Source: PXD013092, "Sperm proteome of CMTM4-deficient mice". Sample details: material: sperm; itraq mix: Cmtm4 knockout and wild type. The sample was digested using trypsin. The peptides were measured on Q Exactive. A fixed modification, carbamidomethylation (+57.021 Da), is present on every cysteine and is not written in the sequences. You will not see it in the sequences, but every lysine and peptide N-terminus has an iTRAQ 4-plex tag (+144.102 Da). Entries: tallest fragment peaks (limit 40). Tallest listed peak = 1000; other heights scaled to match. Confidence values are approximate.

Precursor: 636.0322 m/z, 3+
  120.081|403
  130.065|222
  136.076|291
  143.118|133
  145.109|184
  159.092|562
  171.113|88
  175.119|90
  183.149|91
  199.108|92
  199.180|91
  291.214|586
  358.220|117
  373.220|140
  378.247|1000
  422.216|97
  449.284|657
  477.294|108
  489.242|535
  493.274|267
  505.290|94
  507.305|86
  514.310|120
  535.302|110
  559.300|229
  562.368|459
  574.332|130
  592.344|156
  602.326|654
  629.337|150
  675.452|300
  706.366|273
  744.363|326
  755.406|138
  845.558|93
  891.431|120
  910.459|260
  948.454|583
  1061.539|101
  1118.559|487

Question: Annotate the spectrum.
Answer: 120.08 -> imm(F); 143.12 -> internal GL-CO; 145.11 -> cleaved tag; 171.11 -> internal GL; 291.21 -> y1; 358.22 -> b2; 378.25 -> y2; 449.28 -> y3; 514.31 -> b4; 562.37 -> y4; 629.34 -> b5; 675.45 -> y5; 744.36 -> b6; 845.56 -> y7; 891.43 -> b7; 948.45 -> b8; 1061.54 -> b9; 1118.56 -> b10

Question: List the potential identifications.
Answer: NVGVDDFGLGILLASK - 99%

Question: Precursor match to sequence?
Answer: Calculation gives m/z 636.0344, hence an error of -3.5 ppm.

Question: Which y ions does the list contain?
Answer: y1, y2, y3, y4, y5 and y7.

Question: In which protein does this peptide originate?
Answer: Succinyl-CoA:3-ketoacid coenzyme A transferase 2A, mitochondrial (Oxct2a, Q9JJN4), residues 91 to 106 (other genes whose proteins hold it: 1).